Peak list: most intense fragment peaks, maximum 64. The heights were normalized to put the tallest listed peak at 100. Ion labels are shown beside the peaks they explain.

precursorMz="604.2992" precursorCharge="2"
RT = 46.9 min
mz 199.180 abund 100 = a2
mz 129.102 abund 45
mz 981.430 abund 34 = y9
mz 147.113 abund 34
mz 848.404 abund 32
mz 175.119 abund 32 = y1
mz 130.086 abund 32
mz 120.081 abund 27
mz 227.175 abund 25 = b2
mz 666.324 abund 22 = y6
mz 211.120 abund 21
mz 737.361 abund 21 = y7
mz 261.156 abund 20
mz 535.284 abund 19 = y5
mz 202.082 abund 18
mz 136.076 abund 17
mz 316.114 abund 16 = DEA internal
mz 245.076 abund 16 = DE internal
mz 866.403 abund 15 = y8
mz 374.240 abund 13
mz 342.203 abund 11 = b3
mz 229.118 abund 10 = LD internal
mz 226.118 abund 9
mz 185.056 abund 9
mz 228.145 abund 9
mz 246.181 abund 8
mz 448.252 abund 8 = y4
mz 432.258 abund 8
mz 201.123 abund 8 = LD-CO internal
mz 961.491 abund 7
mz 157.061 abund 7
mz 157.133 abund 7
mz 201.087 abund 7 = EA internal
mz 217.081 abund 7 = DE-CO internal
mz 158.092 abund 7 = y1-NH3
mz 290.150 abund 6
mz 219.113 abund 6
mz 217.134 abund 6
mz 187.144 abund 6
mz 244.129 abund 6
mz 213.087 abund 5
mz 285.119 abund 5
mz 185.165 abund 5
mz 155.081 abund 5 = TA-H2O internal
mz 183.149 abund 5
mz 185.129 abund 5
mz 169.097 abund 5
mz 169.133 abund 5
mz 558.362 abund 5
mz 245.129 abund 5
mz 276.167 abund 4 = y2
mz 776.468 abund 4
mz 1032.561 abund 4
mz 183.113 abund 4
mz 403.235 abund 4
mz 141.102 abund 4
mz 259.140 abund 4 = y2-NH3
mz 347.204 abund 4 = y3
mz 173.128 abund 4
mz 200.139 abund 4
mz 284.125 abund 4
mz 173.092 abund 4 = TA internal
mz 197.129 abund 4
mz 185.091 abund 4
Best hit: LLDEAMSTATR - good
Mods: none
Formula: C49H86N14O19S
Calculated monoisotopic mass: 1206.5914 Da
Bonds covered: 9 of 10
Protein: Enoyl-CoA hydratase (E4Q23_09340, A0ABX1TUQ8)

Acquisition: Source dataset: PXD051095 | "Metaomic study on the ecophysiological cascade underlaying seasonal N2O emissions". Enzymatic digestion was performed using trypsin. Spectra from Q Exactive Plus, fragmentation method HCD.